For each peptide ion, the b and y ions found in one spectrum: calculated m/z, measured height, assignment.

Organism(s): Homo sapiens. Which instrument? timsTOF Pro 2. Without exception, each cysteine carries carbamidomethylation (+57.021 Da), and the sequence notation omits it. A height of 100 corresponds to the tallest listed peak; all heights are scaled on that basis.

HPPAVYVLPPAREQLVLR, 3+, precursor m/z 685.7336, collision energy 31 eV
235.12 (56%) b2, 502.28 (80%) b5, 646.40 (100%) y11++, 695.93 (61%) y12++, 757.46 (70%) y6,
827.00 (49%) y14++, 911.04 (87%) y16++, 941.04 (29%) b17++, 959.57 (45%) y17++

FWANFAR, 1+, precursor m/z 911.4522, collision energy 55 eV
334.15 (71%) b2, 393.22 (100%) y3, 405.19 (38%) b3, 507.27 (18%) y4, 519.24 (48%) b4,
578.30 (57%) y5, 666.30 (56%) b5, 737.34 (14%) b6

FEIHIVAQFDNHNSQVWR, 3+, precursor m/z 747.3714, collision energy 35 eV
277.12 (36%) b2, 338.18 (14%) y5++, 361.20 (23%) y2, 520.75 (33%) y8++, 527.26 (42%) b4,
578.27 (21%) y9++, 640.35 (39%) b5, 651.80 (24%) y10++, 675.36 (4%) y5, 715.83 (25%) y11++,
726.36 (56%) b12++, 739.41 (4%) b6, 751.35 (28%) y12++, 783.38 (30%) b13++, 789.40 (21%) y6,
800.88 (100%) y13++, 810.45 (28%) b7, 857.43 (52%) y14++, 925.96 (41%) y15++, 926.46 (20%) y7,
940.46 (38%) b16++, 982.50 (26%) y16++, 1033.50 (32%) b17++, 1040.50 (4%) y8, 1155.53 (12%) y9,
1200.60 (22%) b10, 1302.60 (22%) y10, 1314.65 (19%) b11, 1430.66 (31%) y11

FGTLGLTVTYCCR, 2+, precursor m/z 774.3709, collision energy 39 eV
306.14 (65%) b3, 335.15 (71%) y2, 495.18 (21%) y3, 589.33 (52%) b6, 658.24 (64%) y4,
690.38 (72%) b7, 759.29 (68%) y5, 858.36 (100%) y6, 890.50 (62%) b9, 959.41 (90%) y7,
1072.49 (29%) y8, 1129.51 (75%) y9, 1242.60 (26%) y10, 1343.64 (60%) y11

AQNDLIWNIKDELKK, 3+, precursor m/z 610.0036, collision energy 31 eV
314.15 (50%) b3, 429.17 (40%) b4, 494.30 (58%) y8++, 542.26 (35%) b5, 587.33 (75%) y9++,
632.36 (59%) y5, 643.88 (86%) y10++, 655.34 (54%) b6, 656.34 (77%) b11++, 700.42 (86%) y11++,
757.93 (66%) y12++, 760.46 (61%) y6, 814.95 (100%) y13++, 873.54 (64%) y7, 878.98 (50%) y14++,
987.58 (7%) y8, 1068.55 (36%) b9, 1173.66 (35%) y9, 1286.75 (49%) y10, 1399.83 (55%) y11

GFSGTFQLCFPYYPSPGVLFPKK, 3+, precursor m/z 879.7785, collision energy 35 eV
535.32 (66%) y10++, 597.27 (39%) b6, 616.86 (71%) y11++, 698.39 (59%) y12++, 746.91 (55%) y13++,
838.41 (37%) b8, 885.56 (100%) y8, 900.46 (15%) y15++, 972.59 (34%) y9, 998.44 (40%) b9,
1069.64 (71%) y10, 1145.51 (39%) b10, 1232.70 (21%) y11, 1405.62 (24%) b12, 1568.69 (21%) b13

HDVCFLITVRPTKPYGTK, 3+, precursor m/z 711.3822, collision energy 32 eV
253.09 (47%) b2, 659.26 (51%) b5, 772.34 (39%) b6, 890.99 (41%) y15++, 891.49 (55%) y8,
914.48 (90%) b15++, 940.53 (100%) y16++, 998.04 (87%) y17++, 1047.59 (68%) y9, 1247.71 (37%) y11,
1360.79 (31%) y12

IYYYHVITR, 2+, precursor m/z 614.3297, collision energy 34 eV
277.15 (39%) b2, 389.25 (56%) y3, 440.22 (49%) b3, 488.32 (46%) y4, 625.38 (61%) y5,
740.34 (47%) b5, 788.44 (60%) y6, 951.50 (81%) y7, 952.49 (100%) b7, 1114.57 (14%) y8

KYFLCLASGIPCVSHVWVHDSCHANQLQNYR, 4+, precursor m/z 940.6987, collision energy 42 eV
439.23 (71%) b3, 452.23 (45%) y3, 572.29 (93%) y9++, 625.83 (92%) b11++, 695.82 (60%) y11++,
712.35 (40%) b5, 821.86 (78%) y13++, 825.43 (60%) b6, 867.43 (100%) b15++, 935.47 (68%) y7,
964.43 (64%) y15++, 1006.51 (37%) y8, 1040.52 (69%) b9, 1059.54 (33%) b18++, 1153.61 (22%) b10,
1304.09 (77%) y21++, 1390.63 (67%) y11

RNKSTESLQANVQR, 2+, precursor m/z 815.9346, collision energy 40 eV
486.28 (47%) b4, 715.38 (13%) y6, 716.37 (72%) b6, 803.40 (37%) b7, 828.47 (12%) y7,
915.50 (87%) y8, 916.48 (66%) b8, 1044.54 (48%) y9, 1115.58 (59%) b10, 1145.59 (100%) y10,
1229.62 (54%) b11, 1456.75 (22%) b13, 1474.76 (28%) y13

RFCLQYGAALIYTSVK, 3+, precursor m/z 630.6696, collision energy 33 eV
412.25 (100%) y7++, 434.26 (80%) y4, 434.71 (65%) b6++, 463.22 (84%) b7++, 597.32 (44%) y5,
705.35 (53%) b5, 710.41 (84%) y6, 823.49 (44%) y7, 894.53 (66%) y8, 925.43 (57%) b7,
965.57 (56%) y9, 996.47 (40%) b8, 1022.59 (41%) y10, 1067.51 (45%) b9, 1180.59 (36%) b10,
1185.65 (44%) y11

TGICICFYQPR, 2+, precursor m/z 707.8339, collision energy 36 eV
272.16 (84%) b3, 272.17 (100%) y2, 545.28 (81%) b5, 563.29 (35%) y4, 710.36 (34%) y5,
852.37 (60%) b7, 870.39 (66%) y6, 983.48 (38%) y7, 1143.50 (10%) b9, 1143.51 (52%) y8

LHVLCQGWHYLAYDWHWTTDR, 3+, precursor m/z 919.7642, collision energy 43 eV
251.15 (58%) b2, 350.22 (35%) b3, 463.30 (53%) b4, 501.23 (64%) y7++, 566.28 (48%) b9++,
623.33 (50%) b5, 647.81 (52%) b10++, 678.32 (36%) y5, 739.87 (46%) b12++, 751.39 (29%) b6,
808.41 (44%) b7, 815.38 (77%) y6, 878.92 (20%) b14++, 882.40 (92%) y13++, 994.49 (73%) b8,
1001.46 (41%) y7, 1040.49 (82%) b16++, 1116.49 (40%) y8, 1147.99 (13%) y17++, 1204.54 (48%) y18++,
1254.07 (100%) y19++, 1279.55 (49%) y9, 1292.09 (51%) b20++, 1294.61 (46%) b10, 1350.59 (45%) y10,
1463.67 (33%) y11

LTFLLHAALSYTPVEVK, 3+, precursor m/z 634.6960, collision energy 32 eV
571.34 (84%) y5, 657.86 (83%) y12++, 672.39 (41%) y6, 714.40 (100%) y13++, 725.43 (61%) b6,
796.47 (64%) b7, 835.46 (48%) y7, 867.51 (37%) b8, 895.00 (82%) y16++, 922.49 (91%) y8,
980.59 (87%) b9, 1035.57 (35%) y9, 1106.61 (60%) y10, 1177.65 (62%) y11